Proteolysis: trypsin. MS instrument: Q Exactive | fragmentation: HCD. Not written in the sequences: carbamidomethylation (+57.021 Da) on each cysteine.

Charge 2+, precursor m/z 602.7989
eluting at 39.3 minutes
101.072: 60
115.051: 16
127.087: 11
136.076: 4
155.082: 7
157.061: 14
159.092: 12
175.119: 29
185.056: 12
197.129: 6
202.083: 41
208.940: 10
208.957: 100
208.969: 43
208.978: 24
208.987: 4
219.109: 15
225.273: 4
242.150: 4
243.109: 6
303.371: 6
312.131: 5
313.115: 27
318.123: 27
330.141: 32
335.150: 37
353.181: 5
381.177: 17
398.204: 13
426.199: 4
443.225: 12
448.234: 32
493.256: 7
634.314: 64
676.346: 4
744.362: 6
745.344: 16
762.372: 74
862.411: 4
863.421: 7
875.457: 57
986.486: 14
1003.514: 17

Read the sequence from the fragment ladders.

Neutral precursor mass: 1203.583 Da, from m/z 602.7989 at charge 2+.

From a start of water plus a proton (19.018), the y ions read from the C-terminal end:
y1 175.119: +156.101 = R
y2 335.150: +160.031 = C(+57.02)
y3 448.234: +113.084 = L/I
y4 634.314: +186.080 = W
y5 762.372: +128.058 = Q
y6 875.457: +113.085 = L/I
y7 1003.514: +128.057 = Q
Delta mass, final y ion to intact peptide (MH+): 201.08 = a gap that may be N + S (this step gives no order)

b-ion ladder, read starting at the N-terminus, from a single proton (1.007):
b2 202.083: +201.076 = a gap that may be N + S (this step gives no order)
b3 330.141: +128.058 = Q
b4 443.225: +113.084 = L/I

Result: [201.076 Da]QLQWLCR, incomplete where a mass is shown. Read L as L or I.

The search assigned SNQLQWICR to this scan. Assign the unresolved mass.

201.076: SN, 201.075 by calculation
The peptide's calculated mass is 1203.582 Da.

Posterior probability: 0.99
Fragment annotation:
mz,ion
175.119,y1 +R
335.150,y2 +C
448.234,y3 +I
634.314,y4 +W
762.372,y5 +Q
875.457,y6 +L
1003.514,y7 +Q
202.083,b2 +SN
330.141,b3 +Q
443.225,b4 +L
318.123,y2-NH3
745.344,y5-NH3
986.486,y7-NH3
185.056,b2-NH3
312.131,b3-H2O
313.115,b3-NH3
426.199,b4-NH3
242.150,internal QL
243.109,internal NQ
101.072,imm Q
159.092,imm W